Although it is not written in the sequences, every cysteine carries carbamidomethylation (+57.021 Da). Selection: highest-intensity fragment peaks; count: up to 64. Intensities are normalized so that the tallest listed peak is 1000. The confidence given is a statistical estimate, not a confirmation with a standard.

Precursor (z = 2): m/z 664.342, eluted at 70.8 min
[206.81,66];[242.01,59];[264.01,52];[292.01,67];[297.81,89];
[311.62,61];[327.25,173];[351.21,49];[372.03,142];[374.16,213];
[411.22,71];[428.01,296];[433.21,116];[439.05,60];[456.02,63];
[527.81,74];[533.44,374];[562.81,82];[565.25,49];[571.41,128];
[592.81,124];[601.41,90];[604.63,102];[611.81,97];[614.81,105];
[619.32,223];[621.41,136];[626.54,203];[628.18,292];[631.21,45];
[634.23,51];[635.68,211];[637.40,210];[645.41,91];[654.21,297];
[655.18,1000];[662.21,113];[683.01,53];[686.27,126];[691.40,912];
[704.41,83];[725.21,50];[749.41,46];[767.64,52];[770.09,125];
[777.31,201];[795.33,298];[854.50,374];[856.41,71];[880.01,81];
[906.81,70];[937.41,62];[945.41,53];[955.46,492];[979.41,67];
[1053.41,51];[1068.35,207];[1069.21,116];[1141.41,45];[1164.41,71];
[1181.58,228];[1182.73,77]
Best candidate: GESVTYGTCIIK [high, 99%]
Elemental formula: C57H94N14O20S
Monoisotopic mass: 1326.6490 Da
Matched intensity: 54%
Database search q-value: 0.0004
Protein match: Tungstate ABC transporter binding protein WtpA (dsmv_1225, S7V930)
Neutral mass: 1326.669 Da
Residues whose order the peaks leave open: G1-E2, C9-I10
Labelled peaks:
655.18 → parent-H2O++
691.40 → y6
955.46 → y8
854.50 → y7
533.44 → y4
795.33 → b8
428.01 → y7++
1181.58 → b11
619.32 → b6-H2O
637.40 → b6
1068.35 → b10
777.31 → b8-H2O
571.41 → y10++
1069.21 → b10 M+1
1182.73 → b11 M+1
527.81 → y9++
634.23 → y5

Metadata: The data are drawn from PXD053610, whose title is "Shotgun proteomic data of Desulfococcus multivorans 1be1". The biological material was derived from Desulfococcus multivorans DSM 2059. Sample conditions: strain: 1be1 (DSM 2059); material: cells; extract: whole-cell lysate, tryptic digest (soluble proteins, shotgun). Protein digestion was performed with trypsin. Data acquired on Bruker Daltonics amaZon series. Fragment masses are of low resolution, good to about 0.5 m/z.